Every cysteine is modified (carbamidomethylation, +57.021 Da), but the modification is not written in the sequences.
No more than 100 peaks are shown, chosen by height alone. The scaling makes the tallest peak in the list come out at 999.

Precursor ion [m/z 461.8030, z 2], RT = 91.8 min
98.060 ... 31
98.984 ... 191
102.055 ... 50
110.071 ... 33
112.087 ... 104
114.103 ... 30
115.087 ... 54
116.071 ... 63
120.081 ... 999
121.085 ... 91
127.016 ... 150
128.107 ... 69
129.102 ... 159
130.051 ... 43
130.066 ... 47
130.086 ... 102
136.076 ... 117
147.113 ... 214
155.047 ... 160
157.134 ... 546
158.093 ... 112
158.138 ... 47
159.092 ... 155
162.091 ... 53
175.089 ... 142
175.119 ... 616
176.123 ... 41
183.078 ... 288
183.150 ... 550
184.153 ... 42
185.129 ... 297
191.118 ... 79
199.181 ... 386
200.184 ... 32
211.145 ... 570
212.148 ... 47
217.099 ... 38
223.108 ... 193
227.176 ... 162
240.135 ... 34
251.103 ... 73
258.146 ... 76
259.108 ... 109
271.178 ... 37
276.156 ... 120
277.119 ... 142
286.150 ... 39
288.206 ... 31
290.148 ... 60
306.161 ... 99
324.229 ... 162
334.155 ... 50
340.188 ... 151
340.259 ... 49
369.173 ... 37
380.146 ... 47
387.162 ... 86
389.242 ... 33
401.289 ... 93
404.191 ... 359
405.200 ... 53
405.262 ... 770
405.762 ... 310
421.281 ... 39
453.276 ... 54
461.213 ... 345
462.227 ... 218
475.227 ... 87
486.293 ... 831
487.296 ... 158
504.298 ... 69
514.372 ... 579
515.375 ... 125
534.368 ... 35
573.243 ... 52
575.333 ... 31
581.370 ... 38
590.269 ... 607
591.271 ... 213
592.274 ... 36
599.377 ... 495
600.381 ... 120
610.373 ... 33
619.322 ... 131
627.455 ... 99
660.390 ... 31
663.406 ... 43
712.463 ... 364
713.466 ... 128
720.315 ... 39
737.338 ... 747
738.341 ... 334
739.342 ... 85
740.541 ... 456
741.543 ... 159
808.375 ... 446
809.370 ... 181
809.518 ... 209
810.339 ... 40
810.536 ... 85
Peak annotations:
147.113  y1
276.156  y2
389.242  y3
486.293  y4
599.377  y5
712.463  y6
809.518  y7
405.262  y7²⁺
211.145  b2
324.229  b3
534.368  b5
129.102  y1-H2O
130.086  y1-NH3
258.146  y2-H2O
581.370  y5-H2O
183.150  a2
340.188  internal PLE
421.281  internal PLLP
663.406  internal PLLPLE
102.055  imm(E)
184.153  a2 iso1
212.148  b2 iso1
405.762  y7²⁺ iso1
487.296  y4 iso1
600.381  y5 iso1
713.466  y6 iso1
Matches:
1. IPLLPLEK: 99%
Formula: C45H79N9O11
Monoisotopic mass: 921.5899 Da
Precursor mass error: +1.7 ppm
Explained intensity: 33%
Bond coverage: 7 of 7
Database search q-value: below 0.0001
Protein: Probable ATP-dependent RNA helicase spindle-E (A0A8R2C579)
Location: 867-874
Order taken from the database: none

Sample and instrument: The sample was obtained from Bombyx mori. Recorded for this sample: material: whole animal; time: pupa, day 3 post-pupation; stage: pupa. Cleavage enzyme: trypsin. The peptide ions were fragmented by HCD; the mass spectrometer was Orbitrap Exploris 480.